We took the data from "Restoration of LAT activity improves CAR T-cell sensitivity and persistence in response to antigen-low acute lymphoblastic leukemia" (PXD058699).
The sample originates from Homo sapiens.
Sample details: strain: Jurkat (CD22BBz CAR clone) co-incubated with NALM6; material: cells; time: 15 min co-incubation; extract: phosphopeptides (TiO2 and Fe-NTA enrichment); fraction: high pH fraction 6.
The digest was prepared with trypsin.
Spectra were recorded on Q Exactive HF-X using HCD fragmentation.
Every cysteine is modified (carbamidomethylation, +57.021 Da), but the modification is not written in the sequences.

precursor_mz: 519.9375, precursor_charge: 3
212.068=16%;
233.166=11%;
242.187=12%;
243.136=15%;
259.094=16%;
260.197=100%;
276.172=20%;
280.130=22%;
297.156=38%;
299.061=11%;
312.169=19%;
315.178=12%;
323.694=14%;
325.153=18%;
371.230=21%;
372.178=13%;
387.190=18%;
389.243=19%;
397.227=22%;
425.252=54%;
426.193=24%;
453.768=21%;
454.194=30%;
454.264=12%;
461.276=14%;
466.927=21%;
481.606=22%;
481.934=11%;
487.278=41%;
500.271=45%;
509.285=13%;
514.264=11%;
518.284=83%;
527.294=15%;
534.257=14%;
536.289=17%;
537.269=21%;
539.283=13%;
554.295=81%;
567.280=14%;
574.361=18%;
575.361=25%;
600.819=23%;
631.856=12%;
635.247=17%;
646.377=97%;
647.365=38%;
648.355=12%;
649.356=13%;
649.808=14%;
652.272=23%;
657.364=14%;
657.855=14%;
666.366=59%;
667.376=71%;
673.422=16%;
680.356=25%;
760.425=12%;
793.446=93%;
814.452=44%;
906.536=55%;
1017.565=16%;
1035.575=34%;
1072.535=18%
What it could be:
1. KS[Phospho]NLELFKEELK (very high, 99%)
Explained intensity: 71% | Bonds covered: 8 of 11 | From protein: U2 snRNP-associated SURP motif-containing protein (U2SURP, O15042) | Location: 201-212 | Taxon: Homo sapiens | Observed mass: 1556.791 Da
Ion assignments: 260.197: y2, 646.377: y5, 793.446: y6, 518.284: y4, 554.295: b5-H3PO4, 667.376: b6-H3PO4, 666.366: y11-H3PO4^2, 906.536: y7, 425.252: b4-H3PO4, 500.271: y4-H2O, 814.452: b7-H3PO4, 487.278: precursor-H3PO4^3, 1035.575: y8, 652.272: b5, 600.819: b10-H3PO4^2, 397.227: y6^2, 371.230: y3-H2O, 453.768: y7^2, 276.172: internal-FK, 312.169: b3-H3PO4, 389.243: y3, 387.190: internal-KEE, 635.247: b5-NH3, 536.289: b9-H3PO4^2, 1017.565: y8-H2O, 259.094: internal-EE, 243.136: internal-LE, 534.257: internal-FKEE, 649.808: b10^2, 323.694: y5^2, 657.364: b11-H3PO4^2, 372.178: internal-EEL, 509.285: y8-H2O^2, 315.178: y5-NH3^2, 242.187: y2-H2O, 631.856: y10^2, 514.264: precursor-NH3^3